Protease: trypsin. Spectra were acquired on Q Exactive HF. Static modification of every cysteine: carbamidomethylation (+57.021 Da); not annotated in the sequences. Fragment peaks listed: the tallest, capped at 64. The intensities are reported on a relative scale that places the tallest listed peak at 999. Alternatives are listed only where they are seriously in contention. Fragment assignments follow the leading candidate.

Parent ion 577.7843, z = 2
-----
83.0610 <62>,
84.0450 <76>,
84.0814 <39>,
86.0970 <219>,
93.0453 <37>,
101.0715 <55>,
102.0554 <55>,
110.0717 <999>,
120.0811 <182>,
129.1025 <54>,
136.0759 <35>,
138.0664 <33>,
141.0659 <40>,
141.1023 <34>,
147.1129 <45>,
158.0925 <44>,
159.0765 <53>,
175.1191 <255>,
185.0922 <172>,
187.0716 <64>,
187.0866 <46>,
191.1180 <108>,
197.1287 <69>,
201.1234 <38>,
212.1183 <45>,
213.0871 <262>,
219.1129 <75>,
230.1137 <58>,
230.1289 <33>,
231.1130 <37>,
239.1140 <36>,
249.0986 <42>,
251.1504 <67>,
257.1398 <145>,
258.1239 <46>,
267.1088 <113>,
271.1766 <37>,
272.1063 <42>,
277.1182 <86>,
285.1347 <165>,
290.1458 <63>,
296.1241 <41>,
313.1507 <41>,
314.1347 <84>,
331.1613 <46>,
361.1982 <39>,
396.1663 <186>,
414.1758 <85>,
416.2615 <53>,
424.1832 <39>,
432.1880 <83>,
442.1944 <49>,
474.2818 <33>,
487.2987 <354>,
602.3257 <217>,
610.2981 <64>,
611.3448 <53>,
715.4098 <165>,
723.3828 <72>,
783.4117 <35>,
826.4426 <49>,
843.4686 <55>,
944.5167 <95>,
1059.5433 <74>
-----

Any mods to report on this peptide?
No modification to report.

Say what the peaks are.
110.0717 is H immonium, 86.0970 is L/I immonium, 396.1663 is b3-H2O, 120.0811 is F immonium, 285.1347 is b2, 257.1398 is a2, 277.1182 is y2-H2O, 414.1758 is b3, 432.1880 is y3, 84.0450 is E-H2O immonium, 723.3828 is b6, 610.2981 is b5, 102.0554 is E immonium

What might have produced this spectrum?
HFEPVIHEF
Assignment confidence: 95%
Not ruled out: none

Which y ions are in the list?
y3.